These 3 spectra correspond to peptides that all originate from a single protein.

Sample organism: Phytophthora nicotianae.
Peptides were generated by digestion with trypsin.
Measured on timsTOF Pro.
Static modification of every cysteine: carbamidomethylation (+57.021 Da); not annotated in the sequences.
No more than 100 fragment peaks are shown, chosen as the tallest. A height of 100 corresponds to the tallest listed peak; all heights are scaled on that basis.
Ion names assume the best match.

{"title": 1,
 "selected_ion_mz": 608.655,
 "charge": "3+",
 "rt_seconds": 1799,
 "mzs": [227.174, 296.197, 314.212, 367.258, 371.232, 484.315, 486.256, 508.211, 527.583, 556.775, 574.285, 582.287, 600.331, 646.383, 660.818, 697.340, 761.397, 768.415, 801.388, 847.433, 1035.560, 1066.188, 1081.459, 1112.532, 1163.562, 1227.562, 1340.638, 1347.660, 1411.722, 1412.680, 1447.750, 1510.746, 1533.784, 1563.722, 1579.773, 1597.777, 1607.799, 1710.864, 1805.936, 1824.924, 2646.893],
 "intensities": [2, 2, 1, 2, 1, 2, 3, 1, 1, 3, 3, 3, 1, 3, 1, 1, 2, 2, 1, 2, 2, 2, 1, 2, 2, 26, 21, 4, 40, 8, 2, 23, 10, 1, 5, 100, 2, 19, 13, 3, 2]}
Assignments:
- 646.383: y5
- 761.397: y6
- 1112.532: y9
- 556.775: y9 2+
- 1227.562: y10
- 1340.638: y11
- 1510.746: y13
- 1597.777: y14
- 1710.864: y15
- 227.174: b2
- 314.212: b3
- 484.315: b5
- 371.232: y3-H2O
- 1163.562: y10-CH4SO
- 697.340: y12-H2O 2+
- 1533.784: y14-CH4SO
- 1579.773: y14-H2O
- 847.433: y15-NH3 2+
- 296.197: b3-H2O
First choice: LLSVAIN(deam)GM(ox)FDKEELK
Estimated confidence: 0.99

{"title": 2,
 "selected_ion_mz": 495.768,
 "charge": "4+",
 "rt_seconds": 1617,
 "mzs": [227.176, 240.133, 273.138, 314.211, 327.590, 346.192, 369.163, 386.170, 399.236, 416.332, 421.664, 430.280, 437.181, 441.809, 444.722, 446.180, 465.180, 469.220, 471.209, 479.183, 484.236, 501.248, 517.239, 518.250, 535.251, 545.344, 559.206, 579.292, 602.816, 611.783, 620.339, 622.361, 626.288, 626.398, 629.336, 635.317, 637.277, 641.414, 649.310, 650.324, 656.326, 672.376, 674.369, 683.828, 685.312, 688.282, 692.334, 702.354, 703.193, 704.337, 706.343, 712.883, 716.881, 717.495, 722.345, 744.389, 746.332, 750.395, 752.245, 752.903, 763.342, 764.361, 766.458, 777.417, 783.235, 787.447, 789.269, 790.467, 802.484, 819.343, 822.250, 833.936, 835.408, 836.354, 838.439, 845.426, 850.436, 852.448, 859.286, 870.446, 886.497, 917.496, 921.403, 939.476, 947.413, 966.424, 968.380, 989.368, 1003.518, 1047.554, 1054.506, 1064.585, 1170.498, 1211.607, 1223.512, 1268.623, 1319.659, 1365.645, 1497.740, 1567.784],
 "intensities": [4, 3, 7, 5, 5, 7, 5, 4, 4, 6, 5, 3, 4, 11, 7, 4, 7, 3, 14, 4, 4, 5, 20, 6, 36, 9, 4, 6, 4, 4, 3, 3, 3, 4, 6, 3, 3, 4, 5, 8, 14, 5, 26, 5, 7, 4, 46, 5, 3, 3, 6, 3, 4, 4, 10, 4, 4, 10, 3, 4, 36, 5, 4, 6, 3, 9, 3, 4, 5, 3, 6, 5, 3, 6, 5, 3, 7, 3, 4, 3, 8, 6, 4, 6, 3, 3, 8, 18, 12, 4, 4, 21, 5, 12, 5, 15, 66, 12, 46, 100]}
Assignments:
- 545.344: y4
- 802.484: y6
- 917.496: y7
- 1064.585: y8
- 1211.607: y9
- 1268.623: y10
- 692.334: y11 2+
- 1567.784: y13
- 833.936: y14 2+
- 227.176: b2
- 314.211: b3
- 1047.554: y8-NH3
- 1319.659: y11-CH4SO
- 1365.645: y11-H2O
- 683.828: y11-NH3 2+
First choice: LLSVAIN(deam)GM(ox)FDKEELKR
Estimated confidence: 0.95

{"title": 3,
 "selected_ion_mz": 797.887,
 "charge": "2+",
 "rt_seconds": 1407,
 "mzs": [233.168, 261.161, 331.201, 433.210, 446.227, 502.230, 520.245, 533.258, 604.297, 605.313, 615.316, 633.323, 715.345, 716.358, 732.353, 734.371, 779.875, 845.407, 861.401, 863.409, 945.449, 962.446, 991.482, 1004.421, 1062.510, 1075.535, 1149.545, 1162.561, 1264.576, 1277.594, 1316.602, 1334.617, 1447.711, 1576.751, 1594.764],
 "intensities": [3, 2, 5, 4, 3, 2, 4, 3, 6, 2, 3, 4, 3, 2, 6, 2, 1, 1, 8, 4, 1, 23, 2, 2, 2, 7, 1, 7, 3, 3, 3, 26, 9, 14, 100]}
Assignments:
- 331.201: y3
- 446.227: y4
- 533.258: y5
- 604.297: y6
- 732.353: y7
- 861.401: y8
- 962.446: y9
- 1075.535: y10
- 1162.561: y11
- 1277.594: y12
- 1334.617: y13
- 1447.711: y14
- 261.161: b2
- 433.210: b4
- 520.245: b5
- 633.323: b6
- 734.371: b7
- 863.409: b8
- 991.482: b9
- 1062.510: b10
- 1149.545: b11
- 1264.576: b12
- 1316.602: y13-H2O
- 715.345: y14-H2O 2+
- 502.230: b5-H2O
- 615.316: b6-H2O
- 716.358: b7-H2O
- 845.407: b8-H2O
- 233.168: a2
- 1594.764: prec
First choice: FIGDSITEQASDPSK
Estimated confidence: 0.99

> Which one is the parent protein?
Isoamyl acetate-hydrolyzing esterase 1 (AM587_10006427, W2MNL8).

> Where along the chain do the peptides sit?
FIGDSITEQASDPSK (15-29), LLSVAINGMFDKEELK (204-219), LLSVAINGMFDKEELKR (204-220).

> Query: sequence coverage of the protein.
Coverage: 32 of 244 residues, 13%.